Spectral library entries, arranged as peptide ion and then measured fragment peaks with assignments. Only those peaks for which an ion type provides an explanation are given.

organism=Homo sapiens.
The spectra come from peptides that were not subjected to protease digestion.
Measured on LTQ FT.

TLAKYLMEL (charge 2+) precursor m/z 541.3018
132.102 23 y1
136.075 24 imm Y
187.144 100 a2
197.128 9 b2-H2O
200.138 4 int AK
215.139 25 b2
243.134 35 y2-H2O
261.090 7 int ME
261.145 7 y2
476.286 7 int LAKY
577.333 5 b5
672.408 4 b6-H2O
690.417 20 b6
796.425 9 y6
821.456 47 b7
849.450 8 y7-H2O
867.463 92 y7
932.486 4 b8-H2O
950.499 38 b8
Reliability: 0.99

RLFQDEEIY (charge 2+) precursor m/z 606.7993
120.081 5 imm F
136.075 9 imm Y
182.081 20 y1
295.164 6 y2
417.257 3 b3
660.349 6 b5
789.388 17 b6
890.433 5 a7
918.431 100 b7
1003.518 7 a8
1031.515 48 b8
Reliability: 0.99

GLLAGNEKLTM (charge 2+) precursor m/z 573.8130
143.118 36 a2
150.058 36 y1
171.112 16 b2
251.106 22 y2
284.197 37 b3
372.152 15 int AGNE
792.391 100 y7
863.429 97 y8
896.521 37 b9
976.518 23 y9
997.560 21 b10
Reliability: 0.99

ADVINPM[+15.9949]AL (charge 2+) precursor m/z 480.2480
132.102 33 y1
187.071 17 b2
203.139 20 y2
286.140 35 b3
350.174 9 y3
383.228 13 y4-CH4SO
447.227 100 y4
513.266 12 b5
561.266 16 y5
757.347 12 b7
Reliability: 0.99